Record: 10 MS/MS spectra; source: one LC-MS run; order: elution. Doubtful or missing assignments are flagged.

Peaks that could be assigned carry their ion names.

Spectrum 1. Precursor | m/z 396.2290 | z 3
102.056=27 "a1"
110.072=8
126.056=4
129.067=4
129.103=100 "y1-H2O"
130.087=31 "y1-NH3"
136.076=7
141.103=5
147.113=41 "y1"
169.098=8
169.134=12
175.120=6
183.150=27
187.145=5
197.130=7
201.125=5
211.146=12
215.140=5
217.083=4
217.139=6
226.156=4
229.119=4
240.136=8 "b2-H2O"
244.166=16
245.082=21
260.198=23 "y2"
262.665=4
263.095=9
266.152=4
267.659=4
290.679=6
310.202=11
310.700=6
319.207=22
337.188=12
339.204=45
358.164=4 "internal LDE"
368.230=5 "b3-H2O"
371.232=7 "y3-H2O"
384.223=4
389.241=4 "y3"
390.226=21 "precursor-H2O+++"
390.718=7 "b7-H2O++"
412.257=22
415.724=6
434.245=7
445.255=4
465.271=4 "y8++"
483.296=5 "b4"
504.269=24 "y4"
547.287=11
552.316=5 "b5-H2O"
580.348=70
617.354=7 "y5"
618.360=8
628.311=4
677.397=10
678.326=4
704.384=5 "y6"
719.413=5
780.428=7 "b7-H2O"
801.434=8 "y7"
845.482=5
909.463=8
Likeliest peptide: EKKPSLDEIK - confident
Modified residues: none
Share of listed intensity explained: 43%
Backbone bonds with an ion: 8 of 9
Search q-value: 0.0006
Organism: Saccharomyces cerevisiae

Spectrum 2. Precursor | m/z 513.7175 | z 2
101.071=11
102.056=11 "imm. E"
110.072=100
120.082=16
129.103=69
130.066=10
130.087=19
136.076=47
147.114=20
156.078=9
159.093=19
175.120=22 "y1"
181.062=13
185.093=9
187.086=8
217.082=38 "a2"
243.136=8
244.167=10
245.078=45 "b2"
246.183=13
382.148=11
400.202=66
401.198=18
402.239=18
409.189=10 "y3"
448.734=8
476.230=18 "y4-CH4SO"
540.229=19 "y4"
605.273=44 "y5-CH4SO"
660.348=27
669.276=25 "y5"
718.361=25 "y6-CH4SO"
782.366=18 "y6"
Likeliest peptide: DEIEMSM(ox)R - probable; DEIEM(ox)SMR - unlikely
The peaks do not settle the modification site.
Modified residues: oxidation on M7
Share of listed intensity explained: 34%
Backbone bonds with an ion: 5 of 7
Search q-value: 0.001
Organism: Saccharomyces cerevisiae

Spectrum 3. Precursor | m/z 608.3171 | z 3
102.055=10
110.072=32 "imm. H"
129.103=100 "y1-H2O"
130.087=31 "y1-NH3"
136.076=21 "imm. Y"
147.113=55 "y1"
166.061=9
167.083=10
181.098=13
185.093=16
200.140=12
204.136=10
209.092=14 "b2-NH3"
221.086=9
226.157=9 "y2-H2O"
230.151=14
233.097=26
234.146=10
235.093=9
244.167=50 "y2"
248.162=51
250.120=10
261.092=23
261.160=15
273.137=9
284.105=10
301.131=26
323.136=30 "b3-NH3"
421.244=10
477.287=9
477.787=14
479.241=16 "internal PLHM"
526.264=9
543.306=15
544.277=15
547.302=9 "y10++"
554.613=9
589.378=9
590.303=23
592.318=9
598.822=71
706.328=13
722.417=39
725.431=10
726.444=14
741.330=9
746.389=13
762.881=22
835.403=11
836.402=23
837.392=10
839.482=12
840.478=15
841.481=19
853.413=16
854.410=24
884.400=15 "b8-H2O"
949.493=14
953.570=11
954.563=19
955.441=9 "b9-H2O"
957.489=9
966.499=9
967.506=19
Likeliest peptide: QPNYQVGDAKPLHMPK - possible

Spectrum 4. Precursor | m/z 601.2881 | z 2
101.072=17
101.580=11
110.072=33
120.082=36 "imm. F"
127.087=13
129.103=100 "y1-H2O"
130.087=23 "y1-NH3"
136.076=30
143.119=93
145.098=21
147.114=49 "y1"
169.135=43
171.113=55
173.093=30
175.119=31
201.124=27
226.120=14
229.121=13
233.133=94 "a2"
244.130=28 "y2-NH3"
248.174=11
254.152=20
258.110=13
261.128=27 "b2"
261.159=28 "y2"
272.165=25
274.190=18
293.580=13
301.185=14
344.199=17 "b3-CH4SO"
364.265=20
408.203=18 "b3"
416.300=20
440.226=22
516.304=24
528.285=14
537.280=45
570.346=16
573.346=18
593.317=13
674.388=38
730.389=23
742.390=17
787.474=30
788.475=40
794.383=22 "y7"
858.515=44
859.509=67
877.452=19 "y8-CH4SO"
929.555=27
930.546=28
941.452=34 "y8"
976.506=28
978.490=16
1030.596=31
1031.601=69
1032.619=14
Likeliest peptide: M(ox)LFTAM(ox)DVNK - probable
Modified residues: oxidation on M1 and oxidation on M6
Share of listed intensity explained: 29%
Backbone bonds with an ion: 4 of 9
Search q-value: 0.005
Organism: Saccharomyces cerevisiae

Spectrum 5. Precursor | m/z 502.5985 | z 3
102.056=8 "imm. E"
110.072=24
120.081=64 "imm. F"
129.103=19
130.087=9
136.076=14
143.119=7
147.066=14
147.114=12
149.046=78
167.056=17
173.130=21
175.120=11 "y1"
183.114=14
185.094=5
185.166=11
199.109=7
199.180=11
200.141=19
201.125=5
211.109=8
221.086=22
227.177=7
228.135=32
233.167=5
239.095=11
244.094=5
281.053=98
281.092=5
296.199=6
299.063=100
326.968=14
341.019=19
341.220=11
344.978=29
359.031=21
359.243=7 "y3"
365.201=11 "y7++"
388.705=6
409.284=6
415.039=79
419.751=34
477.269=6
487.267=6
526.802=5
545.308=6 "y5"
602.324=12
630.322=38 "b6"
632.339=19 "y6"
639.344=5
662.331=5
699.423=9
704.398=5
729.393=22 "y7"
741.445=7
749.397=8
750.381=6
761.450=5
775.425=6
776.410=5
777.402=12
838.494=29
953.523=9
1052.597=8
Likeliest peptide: RSSIGEFPSADALR - probable
Modified residues: none
Share of listed intensity explained: 16%
Backbone bonds with an ion: 6 of 13
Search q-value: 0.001
Organism: Saccharomyces cerevisiae

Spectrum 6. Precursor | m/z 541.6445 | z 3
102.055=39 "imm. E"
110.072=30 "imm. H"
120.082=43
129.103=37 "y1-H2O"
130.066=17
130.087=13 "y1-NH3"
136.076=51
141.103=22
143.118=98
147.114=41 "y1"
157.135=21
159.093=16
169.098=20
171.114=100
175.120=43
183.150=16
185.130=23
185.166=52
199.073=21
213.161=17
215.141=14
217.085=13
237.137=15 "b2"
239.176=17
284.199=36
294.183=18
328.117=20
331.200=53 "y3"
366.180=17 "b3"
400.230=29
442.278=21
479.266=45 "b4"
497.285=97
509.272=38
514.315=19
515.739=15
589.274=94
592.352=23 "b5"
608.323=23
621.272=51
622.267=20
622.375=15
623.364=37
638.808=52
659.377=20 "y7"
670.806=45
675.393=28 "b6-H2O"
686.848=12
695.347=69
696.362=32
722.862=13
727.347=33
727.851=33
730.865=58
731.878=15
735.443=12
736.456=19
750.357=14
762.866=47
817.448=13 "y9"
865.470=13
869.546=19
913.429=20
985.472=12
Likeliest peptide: HVEIITLGTGSALPSK - probable
Modified residues: none
Share of listed intensity explained: 19%
Backbone bonds with an ion: 8 of 15
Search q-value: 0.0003
Organism: Saccharomyces cerevisiae

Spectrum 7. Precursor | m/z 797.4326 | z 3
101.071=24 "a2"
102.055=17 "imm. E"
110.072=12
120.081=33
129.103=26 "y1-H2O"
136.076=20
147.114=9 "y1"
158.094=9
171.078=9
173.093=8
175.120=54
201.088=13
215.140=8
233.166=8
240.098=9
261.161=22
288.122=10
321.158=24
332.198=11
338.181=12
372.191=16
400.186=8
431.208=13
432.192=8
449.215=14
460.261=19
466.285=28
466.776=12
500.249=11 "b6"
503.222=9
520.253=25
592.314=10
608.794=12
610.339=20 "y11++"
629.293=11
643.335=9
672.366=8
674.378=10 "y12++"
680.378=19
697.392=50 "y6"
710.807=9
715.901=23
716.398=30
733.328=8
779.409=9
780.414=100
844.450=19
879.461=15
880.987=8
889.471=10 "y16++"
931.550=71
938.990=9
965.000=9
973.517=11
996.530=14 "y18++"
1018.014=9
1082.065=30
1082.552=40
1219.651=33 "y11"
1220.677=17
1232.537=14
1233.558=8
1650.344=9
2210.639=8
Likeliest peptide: AGNGVTLEDSVKPPSQIPPEVQK - probable
Modified residues: none
Share of listed intensity explained: 19%
Backbone bonds with an ion: 7 of 22
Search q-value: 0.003
Organism: Saccharomyces cerevisiae

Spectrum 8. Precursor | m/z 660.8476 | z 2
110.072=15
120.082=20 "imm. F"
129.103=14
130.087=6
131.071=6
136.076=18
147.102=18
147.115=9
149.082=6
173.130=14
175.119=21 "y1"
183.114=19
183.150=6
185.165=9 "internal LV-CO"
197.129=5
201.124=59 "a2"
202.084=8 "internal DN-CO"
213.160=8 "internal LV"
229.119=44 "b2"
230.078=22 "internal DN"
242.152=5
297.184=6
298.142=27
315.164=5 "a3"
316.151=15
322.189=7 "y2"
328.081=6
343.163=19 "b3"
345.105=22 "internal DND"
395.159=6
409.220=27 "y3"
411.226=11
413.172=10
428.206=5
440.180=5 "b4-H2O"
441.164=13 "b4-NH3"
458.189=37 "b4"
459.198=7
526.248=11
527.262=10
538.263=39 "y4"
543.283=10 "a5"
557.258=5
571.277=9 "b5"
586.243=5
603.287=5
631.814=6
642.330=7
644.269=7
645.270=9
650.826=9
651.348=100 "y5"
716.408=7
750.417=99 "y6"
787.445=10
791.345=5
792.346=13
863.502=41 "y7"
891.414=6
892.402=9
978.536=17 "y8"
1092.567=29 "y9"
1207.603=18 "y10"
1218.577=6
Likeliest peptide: LDNDLVIESFR - confident
Modified residues: none
Share of listed intensity explained: 65%
Backbone bonds with an ion: 10 of 10
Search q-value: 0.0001
Organism: Saccharomyces cerevisiae

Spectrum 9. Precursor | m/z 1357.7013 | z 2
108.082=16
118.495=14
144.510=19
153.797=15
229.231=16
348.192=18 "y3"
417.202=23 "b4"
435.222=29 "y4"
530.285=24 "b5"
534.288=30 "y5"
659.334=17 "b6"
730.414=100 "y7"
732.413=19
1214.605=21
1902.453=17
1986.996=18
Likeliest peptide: SSLEIELEELSPEKDWVPVVSNSK - probable
Modified residues: none
Share of listed intensity explained: 61%
Backbone bonds with an ion: 7 of 23
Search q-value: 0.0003
Organism: Saccharomyces cerevisiae

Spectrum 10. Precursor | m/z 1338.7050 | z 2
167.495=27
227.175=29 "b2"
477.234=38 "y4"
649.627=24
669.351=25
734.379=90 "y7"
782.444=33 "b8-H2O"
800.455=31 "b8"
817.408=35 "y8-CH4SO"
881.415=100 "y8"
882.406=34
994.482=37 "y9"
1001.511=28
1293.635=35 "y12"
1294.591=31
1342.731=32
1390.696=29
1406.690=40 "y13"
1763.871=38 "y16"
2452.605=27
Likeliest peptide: LLLSGNTTLQTQINNAIM(ox)GSLSNEK - probable
Modified residues: oxidation on M18
Share of listed intensity explained: 66%
Backbone bonds with an ion: 9 of 24
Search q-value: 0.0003
Organism: Saccharomyces cerevisiae

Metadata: Sample source (organism): Saccharomyces cerevisiae. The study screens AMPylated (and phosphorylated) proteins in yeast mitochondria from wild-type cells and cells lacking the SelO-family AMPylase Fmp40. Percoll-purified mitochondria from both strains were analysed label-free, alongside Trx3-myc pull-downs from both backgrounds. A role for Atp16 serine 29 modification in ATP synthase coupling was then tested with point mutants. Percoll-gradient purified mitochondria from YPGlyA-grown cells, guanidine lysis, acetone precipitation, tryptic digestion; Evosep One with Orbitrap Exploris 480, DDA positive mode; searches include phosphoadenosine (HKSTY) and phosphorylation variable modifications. Sample conditions: material: mitochondria; genotype: fmp40 deletion; method: Orbitrap Exploris 480, DDA positive mode. enzyme=trypsin. Ions fragmented via HCD.